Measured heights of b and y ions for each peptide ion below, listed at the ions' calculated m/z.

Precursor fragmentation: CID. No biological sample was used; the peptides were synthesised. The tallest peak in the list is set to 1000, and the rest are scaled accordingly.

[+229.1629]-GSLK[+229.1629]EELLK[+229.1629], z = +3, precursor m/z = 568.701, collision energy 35
1. 287.192 (40) = b_1
2. 374.224 (50) = b_2
3. 376.276 (290) = y_1
4. 422.786 (170) = b_4²⁺
5. 487.308 (440) = b_3
6. 489.360 (320) = y_2
7. 551.829 (1000) = b_6²⁺
8. 602.444 (380) = y_3
9. 608.371 (490) = b_7²⁺
10. 609.397 (200) = y_6²⁺
11. 664.913 (400) = b_8²⁺
12. 665.939 (190) = y_7²⁺
13. 709.455 (150) = y_8²⁺
14. 731.486 (210) = y_4
15. 844.566 (20) = b_4
16. 860.529 (100) = y_5
17. 973.608 (20) = b_5
18. 1102.651 (20) = b_6
19. 1215.735 (20) = b_7
20. 1328.819 (20) = b_8

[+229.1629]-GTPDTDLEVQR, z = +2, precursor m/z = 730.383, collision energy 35
1. 287.192 (50) = b_1
2. 303.178 (10) = y_2
3. 388.239 (190) = b_2
4. 402.246 (200) = y_3
5. 531.289 (30) = y_4
6. 600.319 (570) = b_4
7. 644.373 (1000) = y_5
8. 701.367 (40) = b_5
9. 759.400 (30) = y_6
10. 816.394 (830) = b_6
11. 860.447 (540) = y_7
12. 929.478 (60) = b_7
13. 975.474 (10) = y_8
14. 1058.520 (280) = b_8
15. 1072.527 (320) = y_9
16. 1157.589 (100) = b_9
17. 1173.575 (40) = y_10
18. 1285.647 (90) = b_10

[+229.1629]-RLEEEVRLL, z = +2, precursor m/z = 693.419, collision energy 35
1. 379.224 (23) = b_4²⁺
2. 386.271 (115) = b_1
3. 401.287 (34) = y_3
4. 443.745 (46) = b_5²⁺
5. 493.279 (23) = b_6²⁺
6. 499.355 (57) = b_2
7. 500.355 (1000) = y_4
8. 571.330 (724) = b_7²⁺
9. 627.872 (207) = b_8²⁺
10. 628.398 (839) = b_3
11. 629.398 (414) = y_5
12. 757.441 (287) = b_4
13. 758.441 (356) = y_6
14. 886.483 (839) = b_5
15. 887.483 (448) = y_7
16. 985.552 (57) = b_6
17. 1000.567 (207) = y_8

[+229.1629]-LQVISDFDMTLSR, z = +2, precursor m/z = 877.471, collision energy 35
1. 343.254 (170) = b_1
2. 375.235 (10) = y_3
3. 471.313 (360) = b_2
4. 476.283 (30) = y_4
5. 492.726 (10) = y_8²⁺
6. 570.381 (330) = b_3
7. 607.323 (1000) = y_5
8. 683.465 (350) = b_4
9. 722.350 (50) = y_6
10. 770.497 (100) = b_5
11. 885.524 (370) = b_6
12. 984.445 (50) = y_8
13. 1032.593 (60) = b_7
14. 1071.478 (280) = y_9
15. 1147.620 (650) = b_8
16. 1184.562 (280) = y_10
17. 1278.660 (40) = b_9
18. 1283.630 (130) = y_11
19. 1379.708 (20) = b_10
20. 1411.689 (130) = y_12
21. 1492.792 (30) = b_11
22. 1579.824 (40) = b_12

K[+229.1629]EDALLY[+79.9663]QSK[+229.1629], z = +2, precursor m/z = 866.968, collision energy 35
1. 376.276 (280) = y_1
2. 463.308 (110) = y_2
3. 474.244 (20) = y_5²⁺
4. 487.308 (300) = b_2
5. 530.786 (20) = y_6²⁺
6. 566.304 (10) = y_7²⁺
7. 591.366 (100) = y_3
8. 602.335 (1000) = b_3
9. 635.818 (10) = b_8²⁺
10. 673.372 (150) = b_4
11. 679.334 (10) = b_9²⁺
12. 688.339 (10) = y_9²⁺
13. 786.456 (260) = b_5
14. 834.396 (290) = y_4
15. 899.540 (150) = b_6
16. 947.480 (160) = y_5
17. 1060.564 (140) = y_6
18. 1131.601 (830) = y_7
19. 1142.570 (80) = b_7
20. 1246.628 (210) = y_8
21. 1270.628 (60) = b_8
22. 1357.660 (40) = b_9
23. 1375.671 (40) = y_9

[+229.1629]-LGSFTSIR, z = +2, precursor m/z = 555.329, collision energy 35
1. 175.119 (370) = y_1
2. 288.203 (70) = y_2
3. 343.254 (410) = b_1
4. 375.235 (60) = y_3
5. 400.276 (130) = b_2
6. 476.283 (90) = y_4
7. 487.308 (230) = b_3
8. 623.351 (110) = y_5
9. 634.376 (350) = b_4
10. 710.383 (150) = y_6
11. 735.424 (420) = b_5
12. 767.405 (1000) = y_7
13. 822.456 (910) = b_6
14. 935.540 (480) = b_7

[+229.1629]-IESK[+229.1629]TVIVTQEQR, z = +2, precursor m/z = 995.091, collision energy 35
1. 303.178 (186) = y_2
2. 343.254 (103) = b_1
3. 432.220 (41) = y_3
4. 472.297 (217) = b_2
5. 537.301 (31) = y_9²⁺
6. 559.329 (227) = b_3
7. 560.279 (113) = y_4
8. 615.397 (268) = b_7²⁺
9. 661.326 (299) = y_5
10. 664.931 (227) = b_8²⁺
11. 715.455 (155) = b_9²⁺
12. 759.446 (866) = y_11²⁺
13. 760.395 (423) = y_6
14. 779.484 (93) = b_10²⁺
15. 823.967 (361) = y_12²⁺
16. 844.006 (320) = b_11²⁺
17. 873.479 (371) = y_7
18. 908.035 (392) = b_12²⁺
19. 916.587 (1000) = b_4
20. 972.547 (907) = y_8
21. 1017.634 (186) = b_5
22. 1073.595 (340) = y_9
23. 1116.703 (412) = b_6
24. 1229.787 (557) = b_7
25. 1328.855 (485) = b_8
26. 1429.903 (134) = b_9
27. 1430.853 (175) = y_10
28. 1517.885 (278) = y_11
29. 1557.962 (82) = b_10
30. 1646.927 (351) = y_12
31. 1687.004 (361) = b_11
32. 1815.063 (237) = b_12